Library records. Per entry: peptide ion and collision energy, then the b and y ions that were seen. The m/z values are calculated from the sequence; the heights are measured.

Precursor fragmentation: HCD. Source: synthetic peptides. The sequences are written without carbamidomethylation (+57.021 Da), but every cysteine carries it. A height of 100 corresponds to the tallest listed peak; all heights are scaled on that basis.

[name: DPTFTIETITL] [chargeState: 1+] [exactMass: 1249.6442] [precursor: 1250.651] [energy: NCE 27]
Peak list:
461.203: 21 [b4]
562.251: 82 [b5]
675.335: 65 [b6]
804.377: 100 [b7]
905.425: 84 [b8]
1018.509: 18 [b9]
1119.557: 12 [b10]

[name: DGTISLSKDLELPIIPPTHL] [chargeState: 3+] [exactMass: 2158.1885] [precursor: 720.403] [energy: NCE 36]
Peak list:
132.102: 4 [y1]
173.056: 1 [b2]
269.161: 8 [y2]
274.103: 9 [b3]
282.661: 6 [y5^2]
339.203: 1 [y6^2]
387.187: 2 [b4]
444.271: 14 [y8^2]
459.232: 1 [b9^2]
467.261: 9 [y4]
474.219: 2 [b5]
500.813: 1 [y9^2]
515.774: 1 [b10^2]
564.314: 100 [y5]
580.296: 3 [b11^2]
587.304: 2 [b6]
636.838: 1 [b12^2]
674.336: 1 [b7]
677.398: 17 [y6]
685.364: 2 [b13^2]
790.482: 3 [y7]
802.430: 1 [b8]
887.535: 16 [y8]
895.501: 1 [b17^2]
917.457: 4 [b9]
1030.542: 3 [b10]
1159.584: 10 [b11]
1272.668: 4 [b12]

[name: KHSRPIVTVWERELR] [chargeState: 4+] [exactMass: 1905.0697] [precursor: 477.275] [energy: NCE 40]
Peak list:
175.119: 100 [y1]
287.177: 13 [y4^2]
288.203: 33 [y2]
417.246: 6 [y3]
444.738: 6 [y6^2]
445.251: 13 [b11^3]
460.277: 2 [b8^2]
494.272: 6 [y7^2]
518.635: 3 [y12^3]
540.299: 2 [b13^3]
544.796: 9 [y8^2]
547.646: 42 [y13^3]
593.332: 78 [y14^3]
594.330: 23 [y9^2]
650.872: 8 [y10^2]
699.399: 27 [y11^2]
702.389: 3 [y5]
888.469: 2 [y6]

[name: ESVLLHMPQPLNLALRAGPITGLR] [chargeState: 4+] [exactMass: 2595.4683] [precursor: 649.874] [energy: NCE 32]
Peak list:
175.119: 5 [y1]
217.082: 4 [b2]
316.150: 3 [b3]
345.224: 1 [y3]
429.234: 1 [b4]
446.272: 2 [y4]
454.239: 1 [b8^2]
518.268: 3 [b9^2]
521.323: 10 [y15^3]
527.330: 8 [y10^2]
562.849: 24 [y11^2]
566.795: 1 [b10^2]
596.360: 1 [y17^3]
619.391: 20 [y12^2]
656.409: 1 [y6]
676.412: 91 [y13^2]
679.377: 3 [b6]
680.047: 1 [b19^3]
685.726: 4 [y19^3]
713.430: 1 [y7]
723.421: 3 [y20^3]
732.954: 21 [y14^2]
761.116: 3 [y21^3]
781.480: 100 [y15^2]
784.468: 2 [y8]
794.138: 4 [y22^3]
810.418: 5 [b7]
823.149: 2 [y23^3]
845.510: 3 [y16^2]
894.036: 33 [y17^2]
959.556: 9 [y18^2]
1028.086: 1 [y19^2]
1035.529: 6 [b9]

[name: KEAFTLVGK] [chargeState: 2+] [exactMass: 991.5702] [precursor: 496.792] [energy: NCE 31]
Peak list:
147.113: 72 [y1]
204.134: 100 [y2]
258.145: 17 [b2]
303.203: 32 [y3]
329.182: 9 [b3]
416.287: 11 [y4]
476.250: 7 [b4]
517.334: 19 [y5]
664.403: 24 [y6]
690.382: 33 [b6]
735.440: 96 [y7]
846.472: 18 [b8]
864.483: 97 [y8]